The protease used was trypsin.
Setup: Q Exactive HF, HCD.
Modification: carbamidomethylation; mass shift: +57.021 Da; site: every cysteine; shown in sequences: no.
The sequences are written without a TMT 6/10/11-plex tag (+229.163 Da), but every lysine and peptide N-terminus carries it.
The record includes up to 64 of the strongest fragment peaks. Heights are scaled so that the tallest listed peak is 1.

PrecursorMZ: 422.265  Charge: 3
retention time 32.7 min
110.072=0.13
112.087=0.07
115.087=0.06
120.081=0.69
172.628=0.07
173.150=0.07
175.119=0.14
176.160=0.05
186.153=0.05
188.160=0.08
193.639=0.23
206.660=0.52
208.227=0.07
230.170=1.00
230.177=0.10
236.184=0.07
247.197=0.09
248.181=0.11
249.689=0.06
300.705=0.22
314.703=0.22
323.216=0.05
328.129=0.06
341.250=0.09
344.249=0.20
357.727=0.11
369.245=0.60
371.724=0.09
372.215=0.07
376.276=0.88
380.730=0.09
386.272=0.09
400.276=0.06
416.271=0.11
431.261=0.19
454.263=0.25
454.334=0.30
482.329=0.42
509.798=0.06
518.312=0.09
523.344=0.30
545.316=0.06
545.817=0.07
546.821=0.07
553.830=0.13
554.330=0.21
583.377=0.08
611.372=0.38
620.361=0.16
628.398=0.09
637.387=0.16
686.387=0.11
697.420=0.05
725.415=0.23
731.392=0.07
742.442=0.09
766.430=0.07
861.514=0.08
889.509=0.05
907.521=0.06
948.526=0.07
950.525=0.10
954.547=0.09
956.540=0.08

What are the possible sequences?
* REIGGFK: 90%

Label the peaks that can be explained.
imm(R-NH3) = 112.09 | imm(F) = 120.08 | b1++ = 193.64 | intact tag = 230.17 | b3++ = 314.70 | b5++ = 371.72 | y1+ = 376.28 | b1+ = 386.27 | y2+ = 523.34 | b3-NH3+ = 611.37 | y4-NH3+ = 620.36 | b3+ = 628.40 | y4+ = 637.39 | b5-NH3+ = 725.42 | b5+ = 742.44 | a6+ = 861.51 | b6+ = 889.51

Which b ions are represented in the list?
b1, b3, b5 and b6.

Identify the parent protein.
Dynein regulatory complex protein 9 (IQCG, Q9H095), residues 411 to 417.

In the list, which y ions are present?
y1, y2 and y4.

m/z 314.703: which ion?
Assignment for m/z 314.703: b3++, i.e. the first 3 residues (REI), charge 2+.